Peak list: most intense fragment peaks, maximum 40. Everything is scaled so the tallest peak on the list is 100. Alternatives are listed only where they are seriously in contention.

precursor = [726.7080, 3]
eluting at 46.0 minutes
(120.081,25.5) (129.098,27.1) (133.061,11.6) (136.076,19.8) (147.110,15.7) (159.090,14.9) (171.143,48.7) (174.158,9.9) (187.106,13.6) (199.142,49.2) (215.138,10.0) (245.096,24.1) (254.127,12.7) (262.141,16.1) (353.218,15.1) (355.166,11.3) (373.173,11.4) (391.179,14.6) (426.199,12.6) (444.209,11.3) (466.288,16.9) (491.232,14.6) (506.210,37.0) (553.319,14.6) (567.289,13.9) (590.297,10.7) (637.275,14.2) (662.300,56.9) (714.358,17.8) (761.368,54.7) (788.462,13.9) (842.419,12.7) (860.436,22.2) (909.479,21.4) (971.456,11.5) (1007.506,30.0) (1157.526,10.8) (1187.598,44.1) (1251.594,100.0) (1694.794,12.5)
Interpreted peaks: 262.14 is y2 +DK; 391.18 is y3 +E; 506.21 is y4 +N[Deamidated]; 662.30 is y6 +GV; 761.37 is y7 +V; 860.44 is y8 +V; 1007.51 is y9 +F; 1251.59 is y11 +PM[Oxidation]; 1694.79 is y16; 199.14 is b2 +VV; 373.17 is y3-18; 245.10 is y4-17(2+); 842.42 is y8-18; 1187.60 is y11-64; 215.14 is internal IT; 444.21 is internal PSSTA; 491.23 is internal PM[Oxidation]FV; 590.30 is internal PM[Oxidation]FVV; 120.08 is F immonium
Best candidate: VVITAPSSTAPM[Oxidation]FVVGVN[Deamidated]EDK (75%); else VVITAPSSTAP[Oxidation]MFVVGVN[Deamidated]EDK (20%)
The site of the modification is ambiguous.
Measured neutral mass: 2177.102 Da

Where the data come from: The enzyme used for digestion was trypsin.